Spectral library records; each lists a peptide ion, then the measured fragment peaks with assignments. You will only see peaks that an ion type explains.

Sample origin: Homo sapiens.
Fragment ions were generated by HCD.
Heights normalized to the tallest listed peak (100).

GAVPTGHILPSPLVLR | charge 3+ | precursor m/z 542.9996
(110.073, 5) = imm(H);
(129.067, 5) = b2;
(157.098, 5) = internal-PS-CO;
(167.094, 3) = internal-GH-CO;
(171.114, 2) = internal-AV;
(175.120, 7) = y1;
(183.151, 2) = internal-LP-CO;
(185.094, 6) = internal-PS;
(195.090, 4) = internal-GH;
(199.182, 11) = internal-IL-CO;
(200.140, 2) = a3;
(211.146, 2) = internal-LP;
(223.156, 2) = internal-HI-CO;
(227.177, 3) = internal-IL;
(228.136, 12) = b3;
(251.152, 3) = internal-HI;
(271.179, 2) = y2-NH3;
(288.205, 2) = y2;
(296.137, 3) = internal-TGH;
(299.209, 13) = y5^2+;
(308.174, 7) = internal-GHI;
(387.274, 7) = y3;
(391.253, 11) = y7^2+;
(393.191, 29) = internal-PTGH;
(409.220, 3) = internal-TGHI;
(421.257, 3) = internal-GHIL;
(500.359, 6) = y4;
(506.276, 38) = internal-PTGHI;
(572.867, 3) = y10^2+;
(580.386, 2) = y5-NH3;
(597.413, 29) = y5;
(619.361, 31) = internal-PTGHIL;
(642.898, 2) = y12-H2O^2+;
(651.905, 3) = y12^2+;
(684.447, 9) = y6;
(691.427, 6) = y13-H2O^2+;
(700.430, 38) = y13^2+;
(733.407, 3) = b8;
(749.963, 3) = y14^2+;
(763.489, 6) = y7-H2O;
(781.499, 100) = y7;
(846.484, 3) = b9;
(876.567, 2) = y8-H2O;
(877.559, 2) = y8-NH3;
(894.584, 42) = y8;
(1007.670, 20) = y9
Probability: 99%

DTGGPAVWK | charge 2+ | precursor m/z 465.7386
(127.087, 2) = internal-GP-CO;
(129.103, 9) = y1-H2O;
(130.087, 11) = y1-NH3;
(141.066, 2) = internal-TG-H2O;
(141.102, 2) = internal-PA-CO;
(143.118, 5) = internal-AV-CO;
(147.113, 17) = y1;
(155.082, 2) = internal-GP;
(159.079, 2) = internal-TG;
(159.092, 10) = imm(W);
(169.098, 7) = internal-PA;
(171.113, 1) = internal-AV;
(189.087, 81) = a2;
(199.072, 21) = b2-H2O;
(212.103, 10) = internal-GGP;
(217.082, 22) = b2;
(226.119, 5) = internal-GPA;
(256.093, 12) = b3-H2O;
(268.166, 8) = internal-PAV;
(283.140, 23) = internal-GGPA;
(286.155, 2) = internal-VW;
(300.679, 14) = y5^2+;
(313.114, 2) = b4-H2O;
(315.183, 5) = y2-H2O;
(316.164, 7) = y2-NH3;
(329.191, 2) = y6^2+;
(331.126, 2) = b4;
(333.192, 64) = y2;
(432.260, 14) = y3;
(454.244, 2) = internal-PAVW;
(456.731, 5) = prec-H2O^2+;
(481.204, 5) = b6-H2O;
(503.298, 6) = y4;
(580.270, 2) = b7-H2O;
(600.351, 28) = y5;
(657.371, 20) = y6;
(714.394, 100) = y7
Probability: 99%

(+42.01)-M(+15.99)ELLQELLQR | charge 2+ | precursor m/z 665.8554
(162.058, 6) = a1;
(175.118, 11) = y1;
(190.053, 96) = b1;
(243.131, 6) = internal-EL;
(255.098, 12) = b2-CH4SO;
(303.176, 24) = y2;
(319.095, 80) = b2;
(404.184, 10) = a3;
(416.260, 34) = y3;
(432.179, 64) = b3;
(529.347, 16) = y4;
(658.384, 40) = y5;
(786.441, 97) = y6;
(899.528, 100) = y7;
(1012.602, 13) = y8;
(1141.654, 38) = y9
Probability: 99%

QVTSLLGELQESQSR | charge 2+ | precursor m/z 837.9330
(175.120, 5) = y1;
(183.113, 17) = internal-VT-H2O;
(200.141, 30) = a2;
(201.124, 4) = internal-VT;
(210.125, 7) = b2-H2O;
(211.108, 5) = b2-NH3;
(228.136, 9) = b2;
(242.150, 6) = internal-LQ;
(300.156, 5) = internal-LGE;
(311.172, 6) = b3-H2O;
(312.156, 16) = b3-NH3;
(329.182, 6) = b3;
(477.244, 23) = y4;
(511.291, 6) = b5-H2O;
(529.301, 5) = b5;
(606.280, 7) = y5;
(734.344, 22) = y6;
(847.428, 25) = y7;
(976.481, 8) = y8;
(1033.498, 100) = y9;
(1146.581, 51) = y10;
(1447.744, 10) = y13
Probability: 90%

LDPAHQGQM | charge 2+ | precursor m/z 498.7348
(101.072, 9) = imm(Q);
(104.054, 24) = imm(M);
(110.072, 36) = imm(H);
(141.103, 3) = internal-PA-CO;
(150.059, 48) = y1;
(169.098, 3) = internal-PA;
(186.089, 11) = internal-QG;
(201.125, 86) = a2;
(209.105, 4) = internal-AH;
(213.088, 3) = internal-DP;
(229.120, 55) = b2;
(260.108, 7) = y2-H2O;
(261.092, 13) = y2-NH3;
(266.127, 16) = internal-HQ;
(278.118, 4) = y2;
(306.158, 30) = internal-PAH;
(314.148, 6) = internal-QGQ;
(318.114, 7) = y3-NH3;
(335.138, 7) = y3;
(337.163, 5) = internal-AHQ;
(376.165, 47) = y7-NH3^2+;
(384.679, 54) = y7^2+;
(421.185, 4) = internal-DPAH;
(434.217, 32) = internal-PAHQ;
(445.189, 7) = y4-H2O;
(446.174, 4) = y4-NH3;
(451.208, 6) = internal-HQGQ;
(463.200, 8) = y4;
(491.239, 18) = internal-PAHQG;
(506.274, 3) = a5;
(534.270, 4) = b5;
(583.233, 5) = y5-NH3;
(600.259, 30) = y5;
(619.299, 47) = internal-PAHQGQ;
(654.272, 8) = y6-NH3;
(671.297, 11) = y6;
(719.354, 3) = b7;
(751.324, 16) = y7-NH3;
(768.351, 100) = y7;
(847.410, 6) = b8;
(866.352, 4) = y8-NH3;
(883.380, 13) = y8
Probability: 99%

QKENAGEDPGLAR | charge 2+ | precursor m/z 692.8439
(101.071, 3) = a1;
(102.055, 1) = imm(E);
(129.065, 1) = internal-AG;
(175.119, 13) = y1;
(239.150, 20) = b2-H2O;
(240.133, 26) = b2-NH3;
(246.156, 4) = y2;
(257.161, 2) = b2;
(258.144, 1) = internal-KE;
(315.129, 1) = internal-ENA;
(368.195, 2) = b3-H2O;
(369.175, 4) = b3-NH3;
(386.203, 7) = b3;
(482.238, 1) = b4-H2O;
(483.220, 2) = b4-NH3;
(496.290, 1) = y5-NH3;
(513.314, 100) = y5;
(553.273, 2) = b5-H2O;
(554.254, 1) = b5-NH3;
(628.335, 4) = y6;
(628.805, 2) = y12^2+;
(683.837, 29) = prec-H2O^2+;
(684.335, 41) = prec-NH3^2+;
(757.377, 1) = y7;
(814.402, 16) = y8;
(854.363, 12) = b8-H2O;
(855.355, 10) = b8-NH3;
(872.362, 4) = b8;
(999.489, 8) = y10;
(1110.512, 2) = y11-H2O;
(1128.524, 15) = y11
Probability: 99%